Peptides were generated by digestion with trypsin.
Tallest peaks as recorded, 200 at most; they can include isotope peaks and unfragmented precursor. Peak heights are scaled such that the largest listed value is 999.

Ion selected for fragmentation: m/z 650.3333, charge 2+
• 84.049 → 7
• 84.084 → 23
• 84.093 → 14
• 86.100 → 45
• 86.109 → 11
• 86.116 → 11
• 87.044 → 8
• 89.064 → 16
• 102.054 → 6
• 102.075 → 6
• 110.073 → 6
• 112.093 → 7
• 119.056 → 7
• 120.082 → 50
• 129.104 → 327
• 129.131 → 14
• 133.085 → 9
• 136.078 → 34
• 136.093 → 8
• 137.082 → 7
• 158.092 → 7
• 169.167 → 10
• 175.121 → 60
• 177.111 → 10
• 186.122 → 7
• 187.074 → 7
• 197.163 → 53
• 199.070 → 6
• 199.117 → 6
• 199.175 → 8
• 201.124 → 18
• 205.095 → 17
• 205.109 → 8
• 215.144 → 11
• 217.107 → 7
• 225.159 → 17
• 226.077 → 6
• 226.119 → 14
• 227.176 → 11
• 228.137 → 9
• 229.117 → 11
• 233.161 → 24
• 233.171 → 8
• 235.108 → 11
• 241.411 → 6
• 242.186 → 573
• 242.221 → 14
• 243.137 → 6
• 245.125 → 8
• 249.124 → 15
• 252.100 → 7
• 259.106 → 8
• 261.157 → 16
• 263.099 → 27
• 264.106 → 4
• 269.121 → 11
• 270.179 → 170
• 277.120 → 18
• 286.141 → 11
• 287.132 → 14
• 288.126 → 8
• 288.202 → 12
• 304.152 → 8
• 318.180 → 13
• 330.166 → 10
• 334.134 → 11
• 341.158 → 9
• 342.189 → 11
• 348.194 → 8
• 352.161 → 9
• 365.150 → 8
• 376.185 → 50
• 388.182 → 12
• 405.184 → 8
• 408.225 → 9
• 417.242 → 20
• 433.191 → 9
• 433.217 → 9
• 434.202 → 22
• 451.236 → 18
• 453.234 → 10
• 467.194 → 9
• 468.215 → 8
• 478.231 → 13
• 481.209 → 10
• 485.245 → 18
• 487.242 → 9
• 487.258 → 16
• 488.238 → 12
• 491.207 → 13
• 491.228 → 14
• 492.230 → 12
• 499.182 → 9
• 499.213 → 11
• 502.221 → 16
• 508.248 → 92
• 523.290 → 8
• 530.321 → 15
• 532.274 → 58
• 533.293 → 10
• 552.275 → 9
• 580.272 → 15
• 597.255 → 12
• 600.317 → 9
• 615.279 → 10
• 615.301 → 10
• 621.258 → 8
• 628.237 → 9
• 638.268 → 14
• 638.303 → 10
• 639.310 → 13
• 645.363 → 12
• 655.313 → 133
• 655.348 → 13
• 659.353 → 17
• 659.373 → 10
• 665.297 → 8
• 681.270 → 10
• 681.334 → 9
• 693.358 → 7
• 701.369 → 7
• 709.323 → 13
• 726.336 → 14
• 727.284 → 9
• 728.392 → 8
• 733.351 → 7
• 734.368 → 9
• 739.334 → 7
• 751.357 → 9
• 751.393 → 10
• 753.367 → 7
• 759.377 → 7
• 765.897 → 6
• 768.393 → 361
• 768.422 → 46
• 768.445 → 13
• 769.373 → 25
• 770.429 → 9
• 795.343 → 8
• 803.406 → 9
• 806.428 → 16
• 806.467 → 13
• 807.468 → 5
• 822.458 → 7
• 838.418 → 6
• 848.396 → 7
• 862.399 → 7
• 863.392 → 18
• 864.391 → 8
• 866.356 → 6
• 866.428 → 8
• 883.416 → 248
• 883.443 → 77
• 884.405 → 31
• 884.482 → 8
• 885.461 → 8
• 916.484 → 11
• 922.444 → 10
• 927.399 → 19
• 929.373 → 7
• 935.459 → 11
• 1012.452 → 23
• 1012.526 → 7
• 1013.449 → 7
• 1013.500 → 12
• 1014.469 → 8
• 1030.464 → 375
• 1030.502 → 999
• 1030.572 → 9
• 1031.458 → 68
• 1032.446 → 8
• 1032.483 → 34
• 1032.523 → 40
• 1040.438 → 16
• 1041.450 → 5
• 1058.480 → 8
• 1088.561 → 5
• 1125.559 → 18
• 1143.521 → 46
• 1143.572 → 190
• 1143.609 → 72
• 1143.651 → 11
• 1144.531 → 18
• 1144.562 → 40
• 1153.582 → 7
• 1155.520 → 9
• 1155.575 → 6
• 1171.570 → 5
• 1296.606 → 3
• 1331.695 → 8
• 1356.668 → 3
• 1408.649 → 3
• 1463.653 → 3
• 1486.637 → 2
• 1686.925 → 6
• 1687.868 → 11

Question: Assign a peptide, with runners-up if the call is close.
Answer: (cam)-VLFDLFGFER (prob. 85%)

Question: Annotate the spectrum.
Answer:
* 102.05 = imm. E
* 120.08 = imm. F
* 129.10 = a1
* 158.09 = y1-NH3
* 175.12 = y1
* 201.12 = int(DL-CO)
* 205.10 = int(FG)
* 229.12 = int(DL)
* 235.11 = int(FD-CO)
* 242.19 = a2
* 261.16 = int(LF)
* 263.10 = int(FD)
* 270.18 = b2
* 287.13 = y2-NH3
* 318.18 = int(LFG)
* 352.16 = int(FGF)
* 376.19 = y6-NH3²⁺
* 417.24 = b3
* 433.22 = y3-H2O
* 434.20 = y3-NH3
* 451.24 = y3
* 481.21 = int(FGFE)
* 491.23 = y4-NH3
* 508.25 = y4
* 532.27 = b4
* 645.36 = b5
* 655.31 = y5
* 768.39 = y6
* 883.44 = y7
* 1030.50 = y8
* 1125.56 = b9
* 1143.57 = y9

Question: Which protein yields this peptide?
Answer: Threonine synthase (HGK51_00465, A0ABD7CAC6, Helicobacter pylori), residues 328 to 337 (shared; other genes: 4).